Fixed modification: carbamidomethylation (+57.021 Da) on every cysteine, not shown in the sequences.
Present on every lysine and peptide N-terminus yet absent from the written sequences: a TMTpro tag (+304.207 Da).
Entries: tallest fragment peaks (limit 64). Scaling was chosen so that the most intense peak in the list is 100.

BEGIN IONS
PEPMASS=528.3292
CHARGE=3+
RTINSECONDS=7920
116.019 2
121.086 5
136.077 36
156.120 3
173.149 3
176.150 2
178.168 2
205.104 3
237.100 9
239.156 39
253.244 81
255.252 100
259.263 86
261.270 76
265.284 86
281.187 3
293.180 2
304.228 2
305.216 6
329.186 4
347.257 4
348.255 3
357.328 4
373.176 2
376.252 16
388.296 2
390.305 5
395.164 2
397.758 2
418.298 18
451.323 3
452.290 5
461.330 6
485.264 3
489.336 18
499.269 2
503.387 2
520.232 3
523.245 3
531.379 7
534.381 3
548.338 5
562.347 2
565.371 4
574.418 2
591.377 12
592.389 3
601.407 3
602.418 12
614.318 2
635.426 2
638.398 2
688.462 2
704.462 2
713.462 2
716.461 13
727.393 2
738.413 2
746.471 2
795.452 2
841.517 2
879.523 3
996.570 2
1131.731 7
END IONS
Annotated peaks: y1 451.323, y3 591.377, y4 704.462, b1 376.252, b2 489.336, b3 602.418, b4 716.461, b5 879.523, a1 348.255, a3 574.418, a4 688.462, immonium Y 136.077, cleaved tag 305.216
Peptide: AILNYIAS[Dehydrated]K
Reliability: 75%
Neutral mass: 1581.966 Da

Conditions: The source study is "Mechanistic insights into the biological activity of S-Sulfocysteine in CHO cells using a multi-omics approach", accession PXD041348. Sample source (organism): Cricetulus griseus. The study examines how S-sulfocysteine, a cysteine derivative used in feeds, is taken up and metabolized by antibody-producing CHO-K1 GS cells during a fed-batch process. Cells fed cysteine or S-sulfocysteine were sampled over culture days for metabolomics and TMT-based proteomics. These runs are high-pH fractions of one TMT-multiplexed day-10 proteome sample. The sample: run type: fraction series; strain: CHO-K1 GS; material: cells; extract: tryptic peptides, high pH reversed-phase fraction; fraction: fraction 4. Digestion of the proteins employed trypsin. The measurements were made on timsTOF Pro.